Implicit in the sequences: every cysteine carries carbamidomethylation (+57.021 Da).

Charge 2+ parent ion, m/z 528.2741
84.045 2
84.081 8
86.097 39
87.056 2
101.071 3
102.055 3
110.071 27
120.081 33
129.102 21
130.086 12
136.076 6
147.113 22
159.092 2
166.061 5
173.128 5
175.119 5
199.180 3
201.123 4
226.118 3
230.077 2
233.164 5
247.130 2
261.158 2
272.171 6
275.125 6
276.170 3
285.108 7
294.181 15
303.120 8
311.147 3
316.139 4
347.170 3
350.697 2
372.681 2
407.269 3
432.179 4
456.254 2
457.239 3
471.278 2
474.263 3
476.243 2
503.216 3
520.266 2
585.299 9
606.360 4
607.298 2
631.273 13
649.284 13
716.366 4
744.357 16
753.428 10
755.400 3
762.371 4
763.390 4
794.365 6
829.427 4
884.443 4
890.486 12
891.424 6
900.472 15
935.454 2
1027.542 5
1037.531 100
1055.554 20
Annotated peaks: {"84.045": "imm Q-NH3", "84.081": "imm K-NH3", "86.097": "imm L/I", "101.071": "imm Q", "110.071": "imm H", "120.081": "imm F", "129.102": "y(1)-H2O", "130.086": "y(1)-NH3", "147.113": "y(1)", "166.061": "b(1)", "233.164": "int. LF-CO", "261.158": "int. LF", "275.125": "a(2)", "276.170": "y(2)-H2O", "285.108": "b(2)-H2O", "294.181": "y(2)", "303.120": "b(2)", "316.139": "b(5)-H2O^2", "347.170": "int. FAQ", "372.681": "b(6)-H2O^2", "407.269": "y(3)", "432.179": "b(3)-H2O", "503.216": "b(4)-H2O", "606.360": "y(5)", "631.273": "b(5)-H2O", "649.284": "b(5)", "744.357": "b(6)-H2O", "753.428": "y(6)", "762.371": "b(6)", "890.486": "y(7)", "891.424": "b(7)-H2O"}
Top candidate: (+27.99)-HHFAQLFK
How sure: probable
Chemical formula: C51H70N14O11
Precursor error: -1.1 ppm
Matched intensity: 57%
Bonds covered: 6 of 7
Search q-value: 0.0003
Neutral mass: 1054.534 Da

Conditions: Source organism: Arabidopsis thaliana. Conditions of this sample: strain: Col-0; material: root; treatment: biotin 150 µM, 1 h; extract: streptavidin pull-down of biotinylated proteins. Proteins were digested with trypsin. The data come from Q Exactive HF. Fragment peaks have been charge-reduced to 1+ wherever their charge could be determined.